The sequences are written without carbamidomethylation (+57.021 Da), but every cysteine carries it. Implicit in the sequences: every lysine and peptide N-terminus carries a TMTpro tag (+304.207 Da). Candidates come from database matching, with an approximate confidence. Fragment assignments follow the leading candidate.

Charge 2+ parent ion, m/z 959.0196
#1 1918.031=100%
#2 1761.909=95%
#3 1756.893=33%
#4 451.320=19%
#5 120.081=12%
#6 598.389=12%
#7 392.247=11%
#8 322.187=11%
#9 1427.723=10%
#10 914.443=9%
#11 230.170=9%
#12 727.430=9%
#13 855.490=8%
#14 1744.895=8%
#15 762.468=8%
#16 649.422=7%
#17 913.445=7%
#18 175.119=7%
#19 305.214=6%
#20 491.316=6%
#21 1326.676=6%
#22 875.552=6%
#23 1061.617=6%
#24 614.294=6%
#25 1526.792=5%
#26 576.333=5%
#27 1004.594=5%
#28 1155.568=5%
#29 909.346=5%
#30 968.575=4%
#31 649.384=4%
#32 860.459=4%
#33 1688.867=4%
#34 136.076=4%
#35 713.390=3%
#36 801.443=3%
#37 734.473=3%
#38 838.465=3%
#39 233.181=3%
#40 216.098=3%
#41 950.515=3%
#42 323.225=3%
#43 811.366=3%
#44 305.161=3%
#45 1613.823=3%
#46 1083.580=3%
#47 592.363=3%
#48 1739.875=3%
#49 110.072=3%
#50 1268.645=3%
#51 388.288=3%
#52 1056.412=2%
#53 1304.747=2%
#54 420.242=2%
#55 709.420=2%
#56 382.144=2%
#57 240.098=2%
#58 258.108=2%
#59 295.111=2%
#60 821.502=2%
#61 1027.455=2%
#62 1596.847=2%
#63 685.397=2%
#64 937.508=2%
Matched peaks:
* 175.119 = y1 +R
* 322.187 = y2 +F
* 614.294 = y4 +YE
* 913.445 = y7 +GLE
* 1155.568 = y9 +IE
* 1268.645 = y10 +L
* 392.247 = b1 +S
* 491.316 = b2 +V
* 592.363 = b3 +T
* 649.384 = b4 +G
* 762.468 = b5 +L
* 875.552 = b6 +I
* 1004.594 = b7 +E
* 1061.617 = b8 +G
* 305.161 = y2-NH3
* 734.473 = a5
* 120.081 = Imm-F
* 136.076 = Imm-Y
* 305.214 = intact tag
First choice: SVTGLIEGLEYEFR
P(correct): 99%
Mods: only the fixed ones | Precursor mass error: +1.6 ppm | Matched intensity: 22% | Bond coverage: 11 of 13 | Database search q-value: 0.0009 | Precursor neutral mass: 1916.025 Da | Termini: one end was not made by the enzyme

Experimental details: The sample originates from Python bivittatus. The digestion used trypsin. Mass spectrometer used: Q Exactive HF-X. Charge deconvolution was applied to those fragments whose charge was readable.